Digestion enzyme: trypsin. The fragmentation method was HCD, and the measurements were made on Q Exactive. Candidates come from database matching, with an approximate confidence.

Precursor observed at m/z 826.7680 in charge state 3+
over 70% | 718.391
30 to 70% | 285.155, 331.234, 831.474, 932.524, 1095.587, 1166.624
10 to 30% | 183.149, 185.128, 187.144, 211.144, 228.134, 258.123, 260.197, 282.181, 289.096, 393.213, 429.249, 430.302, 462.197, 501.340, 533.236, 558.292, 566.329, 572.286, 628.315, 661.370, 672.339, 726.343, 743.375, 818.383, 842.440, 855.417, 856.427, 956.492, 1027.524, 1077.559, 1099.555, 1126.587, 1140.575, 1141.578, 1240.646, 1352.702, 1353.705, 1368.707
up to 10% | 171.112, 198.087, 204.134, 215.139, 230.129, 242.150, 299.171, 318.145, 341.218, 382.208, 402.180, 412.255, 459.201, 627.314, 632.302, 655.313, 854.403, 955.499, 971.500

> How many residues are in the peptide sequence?
Number of residues: 23.

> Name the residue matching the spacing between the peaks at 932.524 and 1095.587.
The residue matching the gap of 163.063 is tyrosine (Y), residue mass 163.063.

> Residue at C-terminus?
Lysine (K)

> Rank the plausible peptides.
* GVQPIAFENAVWAYTLGC(cam)AVALK (confidence 99%)

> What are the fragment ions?
171.112 -> AV internal, 183.149 -> PI-CO internal, 185.128 -> IA internal, 187.144 -> TL-CO internal, 211.144 -> PI internal, 215.139 -> TL internal, 228.134 -> VQ internal, 230.129 -> WA-CO internal, 242.150 -> AVA internal, 258.123 -> WA internal, 260.197 -> y2, 282.181 -> PIA internal, 285.155 -> b3, 289.096 -> GC(cam)A internal, 331.234 -> y3, 382.208 -> b4, 402.180 -> LGC(cam)A internal, 429.249 -> PIAF internal, 430.302 -> y4, 462.197 -> AFEN internal, 501.340 -> y5, 558.292 -> PIAFE internal, 566.329 -> b6, 661.370 -> y6, 672.339 -> PIAFEN internal, 718.391 -> y7, 831.474 -> y8, 842.440 -> b8, 932.524 -> y9, 1027.524 -> b10, 1095.587 -> y10, 1126.587 -> b11, 1166.624 -> y11, 1352.702 -> y12, 1353.705 -> y12 isotope

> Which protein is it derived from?
GGGtGRT protein (Cthe_1767, A3DGA9, Acetivibrio thermocellus), residues 46 to 68.